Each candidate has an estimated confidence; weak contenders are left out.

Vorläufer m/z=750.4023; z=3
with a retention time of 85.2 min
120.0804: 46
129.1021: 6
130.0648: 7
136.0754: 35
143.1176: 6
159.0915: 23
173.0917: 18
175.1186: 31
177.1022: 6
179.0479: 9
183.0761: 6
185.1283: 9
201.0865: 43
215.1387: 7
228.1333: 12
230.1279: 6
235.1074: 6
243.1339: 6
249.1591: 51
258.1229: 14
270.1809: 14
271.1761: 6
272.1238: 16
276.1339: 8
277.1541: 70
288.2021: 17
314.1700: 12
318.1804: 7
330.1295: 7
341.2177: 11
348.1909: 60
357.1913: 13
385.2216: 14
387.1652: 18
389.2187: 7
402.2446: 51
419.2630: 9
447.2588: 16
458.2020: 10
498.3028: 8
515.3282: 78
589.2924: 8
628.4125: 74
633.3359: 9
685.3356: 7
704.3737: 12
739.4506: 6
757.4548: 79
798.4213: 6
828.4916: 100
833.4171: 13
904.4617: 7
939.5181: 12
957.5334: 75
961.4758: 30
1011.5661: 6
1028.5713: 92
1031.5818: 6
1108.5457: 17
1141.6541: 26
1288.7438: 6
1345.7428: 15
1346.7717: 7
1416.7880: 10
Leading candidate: LYAVWAEAGFLAEAELLNLR (prob. 99%)
Formula: C106H161N25O29 | Calculated monoisotopic mass: 2248.1892 Da | From protein: Transketolase (TKT, P29401) | Position in protein: 82-101 | Organism: Homo sapiens | Observed mass: 2248.185 Da | Order not fixed by the main ion series: L1-Y2
Interpreted peaks:
- 120.0804: imm. F
- 136.0754: imm. Y
- 159.0915: imm. W
- 173.0917: int(AE-CO)
- 175.1186: y1
- 183.0761: int(AE-H2O)
- 185.1283: int(LA)
- 201.0865: int(AE)
- 215.1387: int(EL-CO)
- 228.1333: int(LN)
- 230.1279: int(WA-CO)
- 235.1074: int(YA)
- 243.1339: int(EL)
- 249.1591: a2
- 258.1229: int(WA)
- 271.1761: y2-NH3
- 272.1238: int(AEA)
- 276.1339: int(AGF)
- 277.1541: b2
- 288.2021: y2
- 314.1700: int(LAE)
- 318.1804: int(GFL)
- 330.1295: int(EAE)
- 341.2177: int(LLN)
- 348.1909: b3
- 357.1913: int(AVW)
- 385.2216: y3-NH3
- 387.1652: int(WAE)
- 389.2187: int(AGFL)
- 402.2446: y3
- 419.2630: a4
- 447.2588: b4
- 458.2020: int(WAEA)
- 498.3028: y4-NH3
- 515.3282: y4
- 628.4125: y5
- 633.3359: b5
- 704.3737: b6
- 739.4506: y6-H2O
- 757.4548: y6
- 828.4916: y7
- 833.4171: b7
- 904.4617: b8
- 939.5181: y8-H2O
- 957.5334: y8
- 961.4758: b9
- 1028.5713: y9
- 1108.5457: b10
- 1141.6541: y10
- 1345.7428: y12
- 1416.7880: y13

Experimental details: The origin of the sample is Homo sapiens. Recorded for this sample: clinical group: histologically normal; time: adult; material: monocytes; extract: basic reversed-phase peptide fractionation; method: basic reversed-phase fractionation, LTQ Orbitrap Elite; fraction: 06. Frag. method: HCD.